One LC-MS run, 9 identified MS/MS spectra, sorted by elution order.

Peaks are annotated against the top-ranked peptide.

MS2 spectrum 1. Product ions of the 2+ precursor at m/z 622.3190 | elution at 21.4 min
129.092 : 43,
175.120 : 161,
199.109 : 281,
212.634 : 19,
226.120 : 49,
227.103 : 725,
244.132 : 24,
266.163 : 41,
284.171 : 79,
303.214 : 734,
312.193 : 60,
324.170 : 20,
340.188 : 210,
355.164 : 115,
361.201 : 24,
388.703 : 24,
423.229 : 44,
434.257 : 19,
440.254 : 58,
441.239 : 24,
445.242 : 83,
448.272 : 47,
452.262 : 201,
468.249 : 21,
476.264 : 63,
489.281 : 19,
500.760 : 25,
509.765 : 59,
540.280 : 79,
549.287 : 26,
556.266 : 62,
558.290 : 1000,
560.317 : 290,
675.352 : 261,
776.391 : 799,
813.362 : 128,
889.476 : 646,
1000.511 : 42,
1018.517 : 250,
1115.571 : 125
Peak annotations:
175.12  y1
199.11  internal-PE-CO
226.12  b3
227.10  internal-PE
244.13  internal-DK
303.21  y2
340.19  internal-PEI
355.16  b4
388.70  y7++
440.25  a5
441.24  internal-PEIT
445.24  y8++
468.25  b5
489.28  y4
500.76  y9-H2O++
509.77  y9++
549.29  y10-H2O++
556.27  internal-PEITD
558.29  y10++
560.32  y5
675.35  y6
776.39  y7
889.48  y8
1000.51  y9-H2O
1018.52  y9
1115.57  y10
Possible identities: {"GAPEITDAADKR": "99%"}

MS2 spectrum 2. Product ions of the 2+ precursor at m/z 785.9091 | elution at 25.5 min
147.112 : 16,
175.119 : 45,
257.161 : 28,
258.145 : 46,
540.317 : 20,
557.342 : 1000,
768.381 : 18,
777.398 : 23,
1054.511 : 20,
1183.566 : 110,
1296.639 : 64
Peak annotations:
147.11  y1
257.16  y2-H2O
258.15  y2-NH3
777.40  parent-NH3++
1054.51  b9
1183.57  b10
1296.64  b11
Possible identities: {"RPLTQEEEAEIQK": "90%"}

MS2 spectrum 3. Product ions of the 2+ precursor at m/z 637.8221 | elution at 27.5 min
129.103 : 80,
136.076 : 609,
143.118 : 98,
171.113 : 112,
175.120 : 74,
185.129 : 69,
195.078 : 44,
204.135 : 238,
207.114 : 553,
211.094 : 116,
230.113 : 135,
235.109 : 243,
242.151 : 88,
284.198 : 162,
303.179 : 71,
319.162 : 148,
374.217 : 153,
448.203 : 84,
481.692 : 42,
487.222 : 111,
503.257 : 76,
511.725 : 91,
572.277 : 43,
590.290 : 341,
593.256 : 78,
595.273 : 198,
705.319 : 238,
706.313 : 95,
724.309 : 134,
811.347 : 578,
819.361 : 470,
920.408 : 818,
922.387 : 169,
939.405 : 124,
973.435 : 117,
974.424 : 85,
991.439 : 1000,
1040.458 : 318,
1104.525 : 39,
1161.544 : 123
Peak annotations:
143.12  a2
171.11  b2
175.12  y1
185.13  internal-IA
242.15  internal-GIA
284.20  b3
303.18  y3
374.22  y4
487.22  y10-H2O++
503.26  y5
572.28  y6-H2O
590.29  y6
705.32  y7
819.36  y8
920.41  y9
973.44  y10-H2O
974.42  y10-NH3
991.44  y10
1104.53  y11
1161.54  y12
Possible identities: {"LGIATNDSEAGAR": "99%"}

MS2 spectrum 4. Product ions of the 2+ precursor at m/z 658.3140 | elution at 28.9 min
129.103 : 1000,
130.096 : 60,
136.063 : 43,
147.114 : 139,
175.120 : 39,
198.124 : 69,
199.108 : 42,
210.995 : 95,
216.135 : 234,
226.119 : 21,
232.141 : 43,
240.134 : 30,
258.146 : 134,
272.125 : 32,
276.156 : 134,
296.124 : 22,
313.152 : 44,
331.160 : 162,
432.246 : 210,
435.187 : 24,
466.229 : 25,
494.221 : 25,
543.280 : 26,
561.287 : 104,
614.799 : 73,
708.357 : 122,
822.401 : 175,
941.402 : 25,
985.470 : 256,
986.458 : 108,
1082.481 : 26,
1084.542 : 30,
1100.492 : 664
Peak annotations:
129.10  y1-H2O
147.11  y1
198.12  b2-H2O
199.11  b2-NH3
216.14  b2
258.15  y2-H2O
276.16  y2
296.12  b5-NH3++
313.15  b3-H2O
331.16  b3
432.25  y4
466.23  a4
494.22  b4
543.28  y5-H2O
561.29  y5
614.80  y10++
708.36  y6
822.40  y7
941.40  b8
985.47  y8
1082.48  y9-H2O
1100.49  y9
Possible identities: {"SKDYNFEGVEK": "99%"}

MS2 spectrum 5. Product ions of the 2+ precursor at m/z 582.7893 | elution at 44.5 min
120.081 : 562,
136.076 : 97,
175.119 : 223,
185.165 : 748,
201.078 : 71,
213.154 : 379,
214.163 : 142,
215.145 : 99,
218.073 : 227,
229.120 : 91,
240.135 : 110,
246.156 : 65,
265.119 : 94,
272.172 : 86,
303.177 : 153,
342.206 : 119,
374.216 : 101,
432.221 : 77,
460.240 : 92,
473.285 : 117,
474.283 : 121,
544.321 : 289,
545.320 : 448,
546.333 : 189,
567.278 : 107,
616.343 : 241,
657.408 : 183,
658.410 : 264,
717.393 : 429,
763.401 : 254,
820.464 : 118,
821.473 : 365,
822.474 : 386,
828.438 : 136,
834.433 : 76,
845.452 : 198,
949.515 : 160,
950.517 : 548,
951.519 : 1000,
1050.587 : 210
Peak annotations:
120.08  immonium F
175.12  y1
246.16  y2
303.18  y3
432.22  y4
616.34  y6
717.39  y7
845.45  y8
Possible identities: {"DGFQTALEGAR": "99%"}

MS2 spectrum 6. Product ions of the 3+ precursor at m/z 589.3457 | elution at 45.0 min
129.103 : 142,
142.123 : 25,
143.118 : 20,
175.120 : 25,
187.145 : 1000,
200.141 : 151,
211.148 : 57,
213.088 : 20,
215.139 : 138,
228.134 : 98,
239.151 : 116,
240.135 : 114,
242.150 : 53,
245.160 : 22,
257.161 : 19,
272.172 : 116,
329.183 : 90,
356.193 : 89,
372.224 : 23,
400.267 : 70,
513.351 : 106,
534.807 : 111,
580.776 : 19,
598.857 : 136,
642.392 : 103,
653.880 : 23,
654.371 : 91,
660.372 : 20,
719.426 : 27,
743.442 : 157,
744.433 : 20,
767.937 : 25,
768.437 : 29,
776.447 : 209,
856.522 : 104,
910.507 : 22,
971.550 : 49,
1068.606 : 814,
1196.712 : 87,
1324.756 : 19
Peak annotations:
175.12  y1
187.15  a2
200.14  internal-IN-CO
213.09  internal-PD
215.14  b2
228.13  internal-IN
242.15  internal-LQ
257.16  internal-QK
272.17  y2
329.18  b3
356.19  internal-NLQ
372.22  y6++
400.27  y3
513.35  y4
534.81  y9++
598.86  y10++
642.39  y5
653.88  y11-H2O++
654.37  y11-NH3++
719.43  y12++
743.44  y6
767.94  y13-NH3++
768.44  y13-NH3++ isotope
776.45  y13++
856.52  y7
910.51  b8
971.55  y8
1068.61  y9
1196.71  y10
1324.76  y11
Possible identities: {"TINLQKPDITELKPR": "99%"}

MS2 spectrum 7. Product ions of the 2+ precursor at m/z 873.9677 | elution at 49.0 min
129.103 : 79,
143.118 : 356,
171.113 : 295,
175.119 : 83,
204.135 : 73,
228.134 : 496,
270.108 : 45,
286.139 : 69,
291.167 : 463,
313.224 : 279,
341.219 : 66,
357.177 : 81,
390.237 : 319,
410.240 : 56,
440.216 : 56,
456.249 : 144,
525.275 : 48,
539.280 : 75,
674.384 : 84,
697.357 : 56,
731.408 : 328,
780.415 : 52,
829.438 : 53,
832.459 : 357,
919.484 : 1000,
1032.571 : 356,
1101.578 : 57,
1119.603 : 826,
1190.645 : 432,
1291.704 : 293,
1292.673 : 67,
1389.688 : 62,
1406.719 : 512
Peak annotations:
129.10  y1-H2O
143.12  a2
171.11  b2
204.14  y2
228.13  b3
286.14  internal-GID
291.17  y3
313.22  a4
341.22  b4
357.18  internal-AGID
390.24  y4
456.25  b5
539.28  b6-H2O
674.38  y7
697.36  b8-H2O
731.41  y8
832.46  y9
919.48  y10
1032.57  y11
1119.60  y12
1190.65  y13
1291.70  y14
1389.69  y15-NH3
1406.72  y15
Possible identities: {"VAGIDTASLSTGGNIVSGK": "99%"}

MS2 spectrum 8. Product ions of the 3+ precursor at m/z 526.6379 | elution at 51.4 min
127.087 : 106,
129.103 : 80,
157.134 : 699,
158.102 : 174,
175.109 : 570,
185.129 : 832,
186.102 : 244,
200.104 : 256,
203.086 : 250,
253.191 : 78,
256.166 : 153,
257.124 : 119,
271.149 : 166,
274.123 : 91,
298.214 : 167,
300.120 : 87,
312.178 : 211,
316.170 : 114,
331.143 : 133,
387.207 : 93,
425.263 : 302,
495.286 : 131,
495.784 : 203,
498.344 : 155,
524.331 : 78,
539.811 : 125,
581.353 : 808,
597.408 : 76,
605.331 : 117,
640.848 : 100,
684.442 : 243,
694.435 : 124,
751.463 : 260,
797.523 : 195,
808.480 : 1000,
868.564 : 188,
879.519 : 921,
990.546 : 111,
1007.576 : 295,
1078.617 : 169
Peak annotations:
157.13  a2
185.13  b2
200.10  internal-AQ
203.09  internal-AM
256.17  internal-AIA
257.12  internal-QAG
274.12  internal-AMA
298.21  b3
312.18  y2
316.17  internal-IAM
331.14  internal-MAQ
387.21  internal-AIAM
425.26  y3
495.78  y10-NH3++
524.33  y4
539.81  y11++
581.35  y5
605.33  y12++
640.85  y13++
694.44  y6
751.46  y7
808.48  y8
879.52  y9
990.55  y10-NH3
1007.58  y10
1078.62  y11
Possible identities: {"LAIAMAQAGGIGVIHR": "99%"}

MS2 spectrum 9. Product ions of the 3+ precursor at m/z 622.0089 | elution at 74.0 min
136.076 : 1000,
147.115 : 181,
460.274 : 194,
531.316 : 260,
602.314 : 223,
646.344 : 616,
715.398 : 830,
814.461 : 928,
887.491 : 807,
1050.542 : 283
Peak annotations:
136.08  immonium Y
147.12  y1
460.27  y4
531.32  y5
602.31  b6
646.34  y6
715.40  b7
814.46  b8
887.49  y9
1050.54  y10
Possible identities: {"KSVAESIVYGALDAIEAK": "90%"}

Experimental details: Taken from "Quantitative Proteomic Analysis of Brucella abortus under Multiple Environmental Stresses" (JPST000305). Species of origin: Brucella abortus. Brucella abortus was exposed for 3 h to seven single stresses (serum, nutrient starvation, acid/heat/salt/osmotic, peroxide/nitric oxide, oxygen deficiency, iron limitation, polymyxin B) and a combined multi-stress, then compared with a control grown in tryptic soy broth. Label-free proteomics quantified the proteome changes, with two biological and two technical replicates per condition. The digestion used trypsin. Mass spectrometer used: Q Exactive.